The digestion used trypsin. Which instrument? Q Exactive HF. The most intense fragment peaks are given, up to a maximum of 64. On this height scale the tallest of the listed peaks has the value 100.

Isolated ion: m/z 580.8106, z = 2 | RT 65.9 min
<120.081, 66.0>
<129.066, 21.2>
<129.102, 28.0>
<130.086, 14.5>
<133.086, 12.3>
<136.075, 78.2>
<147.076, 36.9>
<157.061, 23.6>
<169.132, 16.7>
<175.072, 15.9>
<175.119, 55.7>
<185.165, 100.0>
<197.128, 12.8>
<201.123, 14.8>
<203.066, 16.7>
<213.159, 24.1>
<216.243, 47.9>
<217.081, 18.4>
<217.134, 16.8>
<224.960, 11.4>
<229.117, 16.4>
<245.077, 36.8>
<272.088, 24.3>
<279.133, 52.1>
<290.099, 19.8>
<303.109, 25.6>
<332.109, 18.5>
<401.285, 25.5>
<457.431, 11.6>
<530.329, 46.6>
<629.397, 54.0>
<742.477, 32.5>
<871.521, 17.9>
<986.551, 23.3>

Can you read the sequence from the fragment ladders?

Precursor neutral mass is 1159.607 Da (m/z 580.8106, charge state 2+).

y-ion ladder, read starting at the C-terminus, from H2O plus a proton (19.018):
y1 175.119: +156.101 = R
y3 401.285: +226.166 = maybe L/I + L/I
y4 530.329: +129.044 = E
y5 629.397: +99.068 = V
y6 742.477: +113.080 = L/I
y7 871.521: +129.044 = E
y8 986.551: +115.030 = D
Step from the last y ion to MH+: 174.06 = maybe S + S

b series, read from the N-terminus, starting from a proton (1.007):
b2 175.072: +174.065 = maybe S + S
b3 290.099: +115.027 = D

Together the steps give <174.065>DELVE<226.166>R, with each open stretch written as its mass. Leu and Ile weigh the same, so both are written L.

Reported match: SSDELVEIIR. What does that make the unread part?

174.065 Da is SS, whose residues add up to 174.064.
226.166 Da is II, whose residues add up to 226.168.
The peptide's calculated mass is 1159.608 Da.

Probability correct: 0.99
Identified fragments: 147.076: a2 | 157.061: b2-H2O | 175.072: b2 | 175.119: y1 | 272.088: b3-H2O | 290.099: b3 | 332.109: SDE internal | 401.285: y3 | 530.329: y4 | 629.397: y5 | 742.477: y6 | 871.521: y7 | 986.551: y8